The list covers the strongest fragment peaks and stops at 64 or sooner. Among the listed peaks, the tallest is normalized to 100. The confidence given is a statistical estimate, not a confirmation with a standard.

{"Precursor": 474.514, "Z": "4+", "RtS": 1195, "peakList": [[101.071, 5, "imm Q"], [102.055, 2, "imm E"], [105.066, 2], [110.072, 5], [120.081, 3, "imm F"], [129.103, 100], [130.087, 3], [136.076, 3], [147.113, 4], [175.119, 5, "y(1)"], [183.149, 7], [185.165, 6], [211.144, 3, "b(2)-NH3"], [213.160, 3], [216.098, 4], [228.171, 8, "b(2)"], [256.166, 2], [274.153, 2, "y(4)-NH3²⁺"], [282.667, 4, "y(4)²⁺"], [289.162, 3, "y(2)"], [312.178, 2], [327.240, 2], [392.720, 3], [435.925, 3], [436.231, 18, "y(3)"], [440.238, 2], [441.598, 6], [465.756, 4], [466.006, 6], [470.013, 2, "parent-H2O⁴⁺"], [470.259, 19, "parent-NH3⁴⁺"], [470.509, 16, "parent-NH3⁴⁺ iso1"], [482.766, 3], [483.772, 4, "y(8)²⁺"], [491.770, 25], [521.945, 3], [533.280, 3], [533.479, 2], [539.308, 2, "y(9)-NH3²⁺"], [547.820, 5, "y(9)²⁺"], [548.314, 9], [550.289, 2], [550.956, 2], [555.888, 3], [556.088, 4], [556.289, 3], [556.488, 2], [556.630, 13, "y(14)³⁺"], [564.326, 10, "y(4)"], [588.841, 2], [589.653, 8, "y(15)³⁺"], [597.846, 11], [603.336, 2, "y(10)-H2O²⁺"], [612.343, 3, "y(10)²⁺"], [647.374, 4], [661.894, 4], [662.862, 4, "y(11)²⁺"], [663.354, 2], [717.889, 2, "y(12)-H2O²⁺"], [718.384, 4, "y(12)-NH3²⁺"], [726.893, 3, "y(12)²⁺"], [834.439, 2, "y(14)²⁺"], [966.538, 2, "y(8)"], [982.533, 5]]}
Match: KVSQQTEKTTTVKFNR
Confidence: 0.99
Modifications: none
Elemental formula: C81H139N25O27
Calculated monoisotopic mass: 1894.0272 Da
Intensity explained: 37%
Bond coverage: 11 of 15
Protein: Programmed cell death protein 5 (PDCD5, O14737)
Taxon: Homo sapiens

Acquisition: The sample analysed here came from Homo sapiens. Conditions of this sample: strain: K562; material: cytoplasmic fraction; extract: total protein; method: nanoLC-MS/MS Q Exactive Plus, data-dependent; fraction: unfractionated. The protease here was trypsin. Acquired with HCD fragmentation.